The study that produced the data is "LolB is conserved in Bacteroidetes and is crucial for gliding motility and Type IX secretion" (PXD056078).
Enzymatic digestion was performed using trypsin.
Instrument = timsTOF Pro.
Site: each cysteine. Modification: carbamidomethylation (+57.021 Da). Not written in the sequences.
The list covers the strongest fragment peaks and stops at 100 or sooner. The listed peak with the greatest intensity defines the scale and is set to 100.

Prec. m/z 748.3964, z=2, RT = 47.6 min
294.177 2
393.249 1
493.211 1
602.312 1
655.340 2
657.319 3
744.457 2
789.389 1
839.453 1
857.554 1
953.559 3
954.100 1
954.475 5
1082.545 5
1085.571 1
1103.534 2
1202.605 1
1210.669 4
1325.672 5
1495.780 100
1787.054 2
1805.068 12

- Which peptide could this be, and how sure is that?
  {"GLDKGADALFDVFK": 0.99}

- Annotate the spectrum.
  1495.780: precursor
954.475: y8
1325.672: y12
1082.545: y10
1210.669: y11
657.319: b7
655.340: y5
1103.534: b11
294.177: y2
839.453: y7
393.249: y3
1202.605: b12